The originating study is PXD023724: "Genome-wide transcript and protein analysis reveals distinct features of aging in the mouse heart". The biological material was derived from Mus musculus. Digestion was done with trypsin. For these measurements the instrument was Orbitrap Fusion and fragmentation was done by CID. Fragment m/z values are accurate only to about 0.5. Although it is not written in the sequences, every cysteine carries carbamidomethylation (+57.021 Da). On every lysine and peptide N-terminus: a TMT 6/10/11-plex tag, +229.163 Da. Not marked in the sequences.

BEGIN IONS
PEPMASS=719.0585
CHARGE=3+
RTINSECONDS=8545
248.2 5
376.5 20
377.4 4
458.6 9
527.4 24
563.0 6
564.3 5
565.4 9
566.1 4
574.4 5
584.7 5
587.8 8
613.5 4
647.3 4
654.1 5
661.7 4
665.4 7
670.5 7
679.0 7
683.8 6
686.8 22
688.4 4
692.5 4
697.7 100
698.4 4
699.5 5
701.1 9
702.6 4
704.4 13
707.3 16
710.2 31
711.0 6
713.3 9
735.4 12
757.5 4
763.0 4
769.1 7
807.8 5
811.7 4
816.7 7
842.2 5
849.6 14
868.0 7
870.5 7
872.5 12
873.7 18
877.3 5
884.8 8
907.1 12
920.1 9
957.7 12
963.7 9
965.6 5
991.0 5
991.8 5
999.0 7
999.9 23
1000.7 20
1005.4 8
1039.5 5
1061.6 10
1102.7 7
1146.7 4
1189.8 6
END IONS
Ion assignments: nothing assigned
Best match: no reliable match